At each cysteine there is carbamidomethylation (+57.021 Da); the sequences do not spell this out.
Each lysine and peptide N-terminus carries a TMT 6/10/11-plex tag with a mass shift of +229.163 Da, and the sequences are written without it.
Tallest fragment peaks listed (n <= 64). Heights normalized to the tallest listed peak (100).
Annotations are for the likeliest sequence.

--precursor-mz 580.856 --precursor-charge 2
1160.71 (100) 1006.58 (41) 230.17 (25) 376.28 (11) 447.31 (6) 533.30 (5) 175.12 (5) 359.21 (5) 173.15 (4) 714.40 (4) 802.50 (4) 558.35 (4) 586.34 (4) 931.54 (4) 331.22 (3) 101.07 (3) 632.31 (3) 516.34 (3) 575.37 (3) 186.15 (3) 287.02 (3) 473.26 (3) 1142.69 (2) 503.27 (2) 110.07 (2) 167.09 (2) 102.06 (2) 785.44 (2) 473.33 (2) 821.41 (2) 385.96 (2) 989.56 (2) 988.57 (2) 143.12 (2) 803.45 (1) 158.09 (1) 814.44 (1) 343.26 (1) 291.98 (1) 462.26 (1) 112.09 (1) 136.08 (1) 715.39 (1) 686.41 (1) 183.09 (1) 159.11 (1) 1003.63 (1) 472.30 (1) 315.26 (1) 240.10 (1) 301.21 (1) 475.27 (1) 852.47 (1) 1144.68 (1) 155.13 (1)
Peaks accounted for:
- y1 +K, 376.28
- y2 +A, 447.31
- y3 +Q, 575.37
- y6 +GGL, 802.50
- b1 +E, 359.21
- b3 +GG, 473.26
- b4 +L, 586.34
- b5 +Q, 714.40
- b6 +A, 785.44
- y3-NH3, 558.35
- a1, 331.22
- a5, 686.41
- p, 1160.71
- imm. Q, 101.07
- imm. E, 102.06
- intact tag, 230.17
Ranked matches:
#1 EGGLQAK, 0.95
Calculated monoisotopic mass: 1159.6967 Da; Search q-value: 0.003; Protein: ABC-type transporter, periplasmic component: HAAT family (H16_A1043, Q0KCT6); Order not fixed by the main ion series: none

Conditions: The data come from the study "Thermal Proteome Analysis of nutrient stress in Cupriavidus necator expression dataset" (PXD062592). The biological source of the sample is Cupriavidus necator H16. Experimental condition: strain: H16; material: cells. Peptides were produced with trypsin as the protease. The data come from Q Exactive. Peaks come from MaxQuant's processed lists, in which most multiply charged fragments are given as 1+.